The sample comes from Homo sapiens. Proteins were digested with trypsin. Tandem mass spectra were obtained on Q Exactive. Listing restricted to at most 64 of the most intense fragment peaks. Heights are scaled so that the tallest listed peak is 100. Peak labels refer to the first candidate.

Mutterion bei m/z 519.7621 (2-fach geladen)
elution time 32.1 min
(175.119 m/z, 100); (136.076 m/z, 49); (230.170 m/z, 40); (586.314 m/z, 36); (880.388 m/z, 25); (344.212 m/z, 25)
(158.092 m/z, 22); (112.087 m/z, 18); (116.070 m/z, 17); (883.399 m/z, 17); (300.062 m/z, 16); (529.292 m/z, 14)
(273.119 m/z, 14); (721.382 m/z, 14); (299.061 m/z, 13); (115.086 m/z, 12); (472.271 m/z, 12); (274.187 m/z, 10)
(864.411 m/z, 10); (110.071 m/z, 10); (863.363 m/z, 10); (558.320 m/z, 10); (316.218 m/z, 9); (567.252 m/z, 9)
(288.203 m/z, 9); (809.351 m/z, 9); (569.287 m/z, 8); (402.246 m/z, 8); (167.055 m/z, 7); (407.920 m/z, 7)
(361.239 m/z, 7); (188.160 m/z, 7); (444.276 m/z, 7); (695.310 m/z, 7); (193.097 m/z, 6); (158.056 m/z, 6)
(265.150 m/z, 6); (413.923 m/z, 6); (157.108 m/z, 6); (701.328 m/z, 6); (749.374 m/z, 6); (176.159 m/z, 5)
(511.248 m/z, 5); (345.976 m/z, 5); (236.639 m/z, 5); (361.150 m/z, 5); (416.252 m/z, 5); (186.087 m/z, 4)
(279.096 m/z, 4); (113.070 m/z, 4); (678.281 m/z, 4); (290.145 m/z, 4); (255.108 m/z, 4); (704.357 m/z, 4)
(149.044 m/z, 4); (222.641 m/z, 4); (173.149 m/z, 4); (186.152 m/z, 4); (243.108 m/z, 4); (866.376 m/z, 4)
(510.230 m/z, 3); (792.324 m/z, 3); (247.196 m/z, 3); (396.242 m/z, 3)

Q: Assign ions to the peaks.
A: 112.09 -> R-NH3 immonium, 136.08 -> Y immonium, 157.11 -> y1-H2O, 158.09 -> y1-NH3, 175.12 -> y1, 186.09 -> internal-QG, 230.17 -> tag ion, 243.11 -> internal-QGG, 273.12 -> y2-NH3, 279.10 -> internal-YD, 290.15 -> y2, 316.22 -> a1, 344.21 -> b1, 444.28 -> a2, 472.27 -> b2, 510.23 -> y4, 511.25 -> precursor-NH3(2+), 529.29 -> b3, 558.32 -> a4, 567.25 -> y5, 569.29 -> b4-NH3, 586.31 -> b4, 678.28 -> y6-NH3, 695.31 -> y6, 721.38 -> a5, 749.37 -> b5, 864.41 -> b6

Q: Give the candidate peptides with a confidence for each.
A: (+229.16)-NQGGYDR - very high

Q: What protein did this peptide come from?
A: RNA-binding protein 3 (RBM3, P98179), residues 139 to 145.

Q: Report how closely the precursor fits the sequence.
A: Theoretical m/z 519.7619; mass error +0.3 ppm.